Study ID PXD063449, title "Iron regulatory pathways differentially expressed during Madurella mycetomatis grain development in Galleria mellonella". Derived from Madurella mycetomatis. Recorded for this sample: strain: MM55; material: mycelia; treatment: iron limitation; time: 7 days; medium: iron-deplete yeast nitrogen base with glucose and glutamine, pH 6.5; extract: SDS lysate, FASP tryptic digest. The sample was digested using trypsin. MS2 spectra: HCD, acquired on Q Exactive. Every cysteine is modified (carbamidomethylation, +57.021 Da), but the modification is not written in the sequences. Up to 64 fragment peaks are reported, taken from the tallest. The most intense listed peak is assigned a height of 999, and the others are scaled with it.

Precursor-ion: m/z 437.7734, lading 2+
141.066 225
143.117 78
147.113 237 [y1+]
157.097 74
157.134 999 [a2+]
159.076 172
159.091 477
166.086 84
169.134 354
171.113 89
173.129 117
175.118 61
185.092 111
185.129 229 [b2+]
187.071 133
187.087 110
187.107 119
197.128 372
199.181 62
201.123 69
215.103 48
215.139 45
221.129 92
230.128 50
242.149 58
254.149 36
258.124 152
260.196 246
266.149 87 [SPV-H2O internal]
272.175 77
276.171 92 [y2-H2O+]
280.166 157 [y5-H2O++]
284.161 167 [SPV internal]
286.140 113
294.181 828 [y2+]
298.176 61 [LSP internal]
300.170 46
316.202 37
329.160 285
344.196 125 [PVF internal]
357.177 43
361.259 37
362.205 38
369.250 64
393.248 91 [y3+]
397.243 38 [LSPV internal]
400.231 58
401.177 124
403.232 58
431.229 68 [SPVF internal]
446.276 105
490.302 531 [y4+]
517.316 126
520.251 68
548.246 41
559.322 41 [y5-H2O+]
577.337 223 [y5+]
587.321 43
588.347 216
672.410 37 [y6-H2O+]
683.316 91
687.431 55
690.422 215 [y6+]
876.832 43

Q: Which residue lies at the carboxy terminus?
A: K, lysine.

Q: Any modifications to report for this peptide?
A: No reportable modification.

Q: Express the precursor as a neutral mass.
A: Neutral mass: 873.532 Da; formula: (m/z − 1.00728) × 2.

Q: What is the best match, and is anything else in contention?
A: AILSPVFK
Chance of being right: 99%

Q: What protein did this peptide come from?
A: Heat shock protein hsp88 (MMYC01_200975, A0A175WGF5), residues 379 to 386.

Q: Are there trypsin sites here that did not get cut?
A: The peptide contains none.

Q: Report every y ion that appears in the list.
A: y1, y2, y3, y4, y5 and y6.

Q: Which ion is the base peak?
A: Identity of m/z 157.134: a2+ - the first 2 residues (AI), charge 1+, minus CO.